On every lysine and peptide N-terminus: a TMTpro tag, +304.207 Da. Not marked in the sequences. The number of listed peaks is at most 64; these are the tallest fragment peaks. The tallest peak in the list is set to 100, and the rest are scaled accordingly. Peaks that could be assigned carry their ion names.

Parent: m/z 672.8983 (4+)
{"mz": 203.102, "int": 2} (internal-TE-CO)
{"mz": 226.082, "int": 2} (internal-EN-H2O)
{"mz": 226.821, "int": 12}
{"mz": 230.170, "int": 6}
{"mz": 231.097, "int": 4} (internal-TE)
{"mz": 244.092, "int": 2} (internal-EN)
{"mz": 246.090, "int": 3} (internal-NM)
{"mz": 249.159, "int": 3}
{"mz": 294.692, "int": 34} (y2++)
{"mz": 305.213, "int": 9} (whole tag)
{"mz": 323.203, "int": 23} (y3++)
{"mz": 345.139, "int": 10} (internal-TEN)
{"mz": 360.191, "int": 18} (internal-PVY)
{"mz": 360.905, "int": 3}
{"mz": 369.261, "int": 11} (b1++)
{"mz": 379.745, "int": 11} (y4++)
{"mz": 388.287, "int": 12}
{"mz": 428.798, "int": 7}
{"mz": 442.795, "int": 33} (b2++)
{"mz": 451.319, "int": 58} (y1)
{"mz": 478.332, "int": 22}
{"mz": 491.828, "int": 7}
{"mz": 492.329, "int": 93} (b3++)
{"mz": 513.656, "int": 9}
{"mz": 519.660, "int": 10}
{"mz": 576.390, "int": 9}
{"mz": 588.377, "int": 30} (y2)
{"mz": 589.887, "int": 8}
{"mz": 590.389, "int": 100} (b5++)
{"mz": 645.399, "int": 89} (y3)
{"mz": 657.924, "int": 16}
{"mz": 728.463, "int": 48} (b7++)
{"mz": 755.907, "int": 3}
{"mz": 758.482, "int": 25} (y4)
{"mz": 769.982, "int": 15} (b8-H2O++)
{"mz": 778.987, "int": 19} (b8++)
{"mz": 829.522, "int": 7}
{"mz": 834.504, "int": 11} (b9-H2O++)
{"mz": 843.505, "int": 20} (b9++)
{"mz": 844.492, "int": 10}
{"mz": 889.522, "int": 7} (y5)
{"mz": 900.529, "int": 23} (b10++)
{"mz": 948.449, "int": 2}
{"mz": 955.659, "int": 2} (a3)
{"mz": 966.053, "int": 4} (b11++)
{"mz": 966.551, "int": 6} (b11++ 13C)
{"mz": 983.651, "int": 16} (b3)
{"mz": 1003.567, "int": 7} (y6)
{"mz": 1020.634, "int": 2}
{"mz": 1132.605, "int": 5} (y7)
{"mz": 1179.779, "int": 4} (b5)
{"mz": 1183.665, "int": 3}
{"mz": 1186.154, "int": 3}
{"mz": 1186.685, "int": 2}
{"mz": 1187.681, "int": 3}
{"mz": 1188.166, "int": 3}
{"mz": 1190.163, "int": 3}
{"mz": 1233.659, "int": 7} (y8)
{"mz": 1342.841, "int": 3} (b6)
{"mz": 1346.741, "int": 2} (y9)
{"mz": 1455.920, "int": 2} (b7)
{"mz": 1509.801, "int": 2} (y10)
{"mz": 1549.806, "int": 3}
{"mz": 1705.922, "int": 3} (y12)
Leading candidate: KFVPVYITENMIGHK (0.99)
Modified residues: only the fixed ones
Elemental formula: C107[13C]21H205N23[15N]6O30S
Intensity explained: 82%
Protein match: Small ribosomal subunit protein uS19 (rpsS, Q6MJ18)
Organism: Bdellovibrio bacteriovorus
Precursor neutral mass: 2687.564 Da
Stretches of unproven order: P4-V5

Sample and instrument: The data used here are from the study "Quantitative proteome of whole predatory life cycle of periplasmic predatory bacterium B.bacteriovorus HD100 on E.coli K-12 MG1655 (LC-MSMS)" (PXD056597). Sample origin: Bdellovibrio bacteriovorus HD100. Protein digestion was performed with trypsin. Instrument for these spectra: Orbitrap Fusion Lumos.